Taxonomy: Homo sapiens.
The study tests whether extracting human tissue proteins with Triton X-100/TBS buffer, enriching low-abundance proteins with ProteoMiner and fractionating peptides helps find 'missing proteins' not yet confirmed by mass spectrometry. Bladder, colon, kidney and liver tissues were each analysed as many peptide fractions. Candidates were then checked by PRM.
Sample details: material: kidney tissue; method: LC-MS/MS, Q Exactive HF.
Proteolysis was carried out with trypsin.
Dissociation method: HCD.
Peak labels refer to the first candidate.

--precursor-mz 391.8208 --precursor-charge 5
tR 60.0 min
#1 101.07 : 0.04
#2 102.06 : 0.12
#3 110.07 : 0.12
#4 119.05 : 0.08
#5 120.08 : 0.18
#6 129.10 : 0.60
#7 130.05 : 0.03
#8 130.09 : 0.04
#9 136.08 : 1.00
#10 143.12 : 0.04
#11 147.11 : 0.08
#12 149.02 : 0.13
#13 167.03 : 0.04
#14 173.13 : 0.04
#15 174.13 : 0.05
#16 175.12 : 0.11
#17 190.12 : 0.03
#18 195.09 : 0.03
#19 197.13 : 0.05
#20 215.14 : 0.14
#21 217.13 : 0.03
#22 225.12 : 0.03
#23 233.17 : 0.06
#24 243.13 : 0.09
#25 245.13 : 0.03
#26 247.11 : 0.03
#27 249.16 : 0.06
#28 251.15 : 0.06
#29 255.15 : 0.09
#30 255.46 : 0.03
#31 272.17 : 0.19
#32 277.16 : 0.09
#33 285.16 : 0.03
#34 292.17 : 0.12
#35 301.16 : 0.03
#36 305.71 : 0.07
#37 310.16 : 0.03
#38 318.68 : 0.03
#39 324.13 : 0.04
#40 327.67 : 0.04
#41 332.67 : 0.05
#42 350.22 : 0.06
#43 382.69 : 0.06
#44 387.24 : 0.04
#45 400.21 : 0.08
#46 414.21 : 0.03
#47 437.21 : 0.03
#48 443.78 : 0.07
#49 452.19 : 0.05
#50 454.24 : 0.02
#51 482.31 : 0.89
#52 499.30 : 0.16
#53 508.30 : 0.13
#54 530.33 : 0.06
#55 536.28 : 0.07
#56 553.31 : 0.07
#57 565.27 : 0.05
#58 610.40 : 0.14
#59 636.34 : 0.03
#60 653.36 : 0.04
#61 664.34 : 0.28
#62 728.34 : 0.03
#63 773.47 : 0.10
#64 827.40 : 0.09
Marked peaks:
175.12 y1
272.17 y2
482.31 y4
610.40 y5
305.71 y5^2
773.47 y6
387.24 y6^2
443.78 y7^2
508.30 y8^2
350.22 b3
536.28 b5
664.34 b6
332.67 b6^2
827.40 b7
414.21 b7^2
255.15 y2-NH3
499.30 y8-H2O^2
195.09 internal HG
215.14 internal LE-CO
225.12 internal LE-H2O
243.13 internal LE
251.15 internal LH
292.17 internal YK
324.13 internal HGE
437.21 internal LHGE
452.19 internal HGEQ
101.07 immonium Q
102.06 immonium E
110.07 immonium H
136.08 immonium Y
Possible identities:
* VLHGEQYLELYKPLPR (99%)
Monoisotopic mass: 1954.0676 Da; Matched intensity: 66%; Protein: Peroxisomal multifunctional enzyme type 2 (HSD17B4, P51659); Organism: Homo sapiens; Neutral mass: 1954.068 Da